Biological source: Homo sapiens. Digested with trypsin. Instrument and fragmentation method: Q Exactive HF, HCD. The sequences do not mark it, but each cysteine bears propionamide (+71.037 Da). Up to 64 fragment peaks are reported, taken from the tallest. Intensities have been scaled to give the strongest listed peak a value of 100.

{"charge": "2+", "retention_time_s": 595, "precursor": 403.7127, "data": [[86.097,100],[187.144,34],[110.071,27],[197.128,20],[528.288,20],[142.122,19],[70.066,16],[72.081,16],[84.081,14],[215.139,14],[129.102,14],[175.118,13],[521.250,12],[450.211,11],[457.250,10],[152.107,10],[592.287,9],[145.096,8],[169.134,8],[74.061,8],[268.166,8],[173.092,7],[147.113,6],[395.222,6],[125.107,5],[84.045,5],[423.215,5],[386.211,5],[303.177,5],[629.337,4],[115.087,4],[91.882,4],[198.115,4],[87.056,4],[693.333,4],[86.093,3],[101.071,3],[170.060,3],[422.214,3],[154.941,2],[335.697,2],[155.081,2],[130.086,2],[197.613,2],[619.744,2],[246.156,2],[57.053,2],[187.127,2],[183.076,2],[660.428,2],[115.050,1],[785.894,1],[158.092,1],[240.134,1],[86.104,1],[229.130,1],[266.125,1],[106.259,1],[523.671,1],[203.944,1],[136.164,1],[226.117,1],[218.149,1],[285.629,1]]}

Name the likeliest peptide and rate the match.
TLAAM(+15.99)QR (0.98)

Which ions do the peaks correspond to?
{"175.118": "y1", "303.177": "y2", "450.211": "y3", "521.250": "y4", "592.287": "y5", "215.139": "b2", "158.092": "y1-NH3", "386.211": "y3-CH4SO", "457.250": "y4-CH4SO", "528.288": "y5-CH4SO", "197.128": "b2-H2O", "268.166": "b3-H2O", "74.061": "a1", "187.144": "a2", "84.045": "imm. Q-NH3", "86.097": "imm. L/I", "101.071": "imm. Q"}